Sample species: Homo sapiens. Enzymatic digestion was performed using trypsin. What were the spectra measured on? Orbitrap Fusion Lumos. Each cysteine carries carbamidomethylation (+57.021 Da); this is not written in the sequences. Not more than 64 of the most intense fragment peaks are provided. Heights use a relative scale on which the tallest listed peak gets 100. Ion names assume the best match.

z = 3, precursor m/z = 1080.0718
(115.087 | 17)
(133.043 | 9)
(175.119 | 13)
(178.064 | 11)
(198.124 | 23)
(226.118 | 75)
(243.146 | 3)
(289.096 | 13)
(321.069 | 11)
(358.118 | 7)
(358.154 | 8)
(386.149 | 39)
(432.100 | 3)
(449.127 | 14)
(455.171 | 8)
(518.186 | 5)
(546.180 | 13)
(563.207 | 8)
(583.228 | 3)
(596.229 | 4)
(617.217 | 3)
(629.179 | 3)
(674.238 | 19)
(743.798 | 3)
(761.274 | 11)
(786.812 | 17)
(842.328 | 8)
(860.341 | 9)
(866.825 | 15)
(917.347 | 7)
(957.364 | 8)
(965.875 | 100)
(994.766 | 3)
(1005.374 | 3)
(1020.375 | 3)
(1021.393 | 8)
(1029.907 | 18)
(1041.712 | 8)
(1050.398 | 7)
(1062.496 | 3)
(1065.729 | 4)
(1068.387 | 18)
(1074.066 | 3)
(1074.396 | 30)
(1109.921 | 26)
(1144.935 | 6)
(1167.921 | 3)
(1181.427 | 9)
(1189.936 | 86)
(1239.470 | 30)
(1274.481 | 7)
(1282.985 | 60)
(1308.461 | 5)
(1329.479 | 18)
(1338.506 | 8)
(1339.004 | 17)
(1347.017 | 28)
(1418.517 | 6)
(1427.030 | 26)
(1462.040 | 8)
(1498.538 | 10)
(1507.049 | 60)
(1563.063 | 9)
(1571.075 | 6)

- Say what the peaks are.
  y(1)+ = 175.119; y(4)+ = 596.229; y(10)+ = 1329.479; y(12)++ = 786.812; y(13)++ = 866.825; y(14)++ = 917.347; y(15)++ = 965.875; y(16)++ = 1029.907; y(17)++ = 1109.921; y(18)++ = 1189.936; y(19)++ = 1239.470; y(20)++ = 1282.985; y(21)++ = 1347.017; y(22)++ = 1427.030; y(23)++ = 1507.049; y(24)++ = 1571.075; b(2)+ = 226.118; b(3)+ = 386.149; b(4)+ = 546.180; b(5)+ = 674.238; b(6)+ = 761.274; b(7)+ = 860.341; b(8)+ = 1020.375; b(10)+ = 1308.461; y(15)-NH3++ = 957.364; y(16)-NH3++ = 1021.393; y(18)-NH3++ = 1181.427; y(20)-NH3++ = 1274.481; y(21)-NH3++ = 1338.506; y(22)-NH3++ = 1418.517; y(23)-NH3++ = 1498.538; b(7)-H2O+ = 842.328; a(2)+ = 198.124; a(3)+ = 358.154; a(4)+ = 518.186; prec-H2O+++ = 1074.066; prec-NH3+++ = 1074.396; internal-QC = 289.096; internal-CC = 321.069; internal-QCC = 449.127; imm. C(cam) = 133.043; y(21)-NH3++ 13C = 1339.004

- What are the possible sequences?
  PQCCQSVCCQPTCSRPSCCQTTCCR (prob. 0.99)

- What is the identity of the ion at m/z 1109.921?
  The ion y(17)++ accounts for m/z 1109.921: the last 17 residues (CQPTCSRPSCCQTTCCR), charge 2+.

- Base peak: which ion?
  The peak at m/z 965.875 is y(15)++: the last 15 residues (PTCSRPSCCQTTCCR), charge 2+.